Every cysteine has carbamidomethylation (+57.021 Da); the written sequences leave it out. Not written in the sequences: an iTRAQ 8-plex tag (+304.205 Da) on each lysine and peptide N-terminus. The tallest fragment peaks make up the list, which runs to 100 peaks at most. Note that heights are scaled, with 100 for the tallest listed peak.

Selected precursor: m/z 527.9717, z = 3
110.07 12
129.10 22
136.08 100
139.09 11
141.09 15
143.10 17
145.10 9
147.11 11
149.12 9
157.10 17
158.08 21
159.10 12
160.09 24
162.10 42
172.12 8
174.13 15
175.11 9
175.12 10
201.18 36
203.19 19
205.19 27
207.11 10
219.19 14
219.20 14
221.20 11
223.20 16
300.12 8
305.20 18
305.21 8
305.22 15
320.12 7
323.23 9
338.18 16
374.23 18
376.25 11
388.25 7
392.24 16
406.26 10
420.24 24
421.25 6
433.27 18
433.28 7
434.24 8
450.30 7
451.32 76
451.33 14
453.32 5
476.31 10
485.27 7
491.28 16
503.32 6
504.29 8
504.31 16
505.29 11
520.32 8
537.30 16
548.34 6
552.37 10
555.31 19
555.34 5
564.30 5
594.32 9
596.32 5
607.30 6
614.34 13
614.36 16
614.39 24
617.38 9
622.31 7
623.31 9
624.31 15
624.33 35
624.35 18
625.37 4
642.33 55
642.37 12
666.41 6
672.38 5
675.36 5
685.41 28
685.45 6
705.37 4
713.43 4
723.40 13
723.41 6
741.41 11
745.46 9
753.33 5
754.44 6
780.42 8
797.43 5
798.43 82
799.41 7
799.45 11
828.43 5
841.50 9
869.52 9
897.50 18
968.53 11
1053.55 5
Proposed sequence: SYSVGVAYK (99%)
Modifications: only the fixed ones; Chemical formula: C59[13C]14H116N16[15N]2O20; Precursor mass error: -5.7 ppm; Matched intensity: 37%; Bonds covered: 8 of 8; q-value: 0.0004; Protein: Fibronectin type III and SPRY domain containing 1 like (FSD1L, A0ABI7WT30); Measured neutral mass: 1580.893 Da
Fragment matches: 136.08 -> Y immonium, 798.43 -> b5, 451.32 -> y1, 642.33 -> b3, 624.33 -> b3-H2O, 685.41 -> y3, 614.39 -> y2, 555.31 -> b2, 897.50 -> b6, 392.24 -> b1, 537.30 -> b2-H2O, 614.34 -> a3, 723.40 -> b4-H2O, 968.53 -> b7, 741.41 -> b4, 505.29 -> y7-H2O++, 841.50 -> y5, 305.21 -> whole tag, 780.42 -> b5-H2O

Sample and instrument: Sample from Felis catus. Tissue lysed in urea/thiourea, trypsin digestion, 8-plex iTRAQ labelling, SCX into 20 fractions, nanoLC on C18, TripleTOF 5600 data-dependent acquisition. Sample details: time: 7 days post-infection. For digestion, trypsin was used. Instrument used: TripleTOF 5600.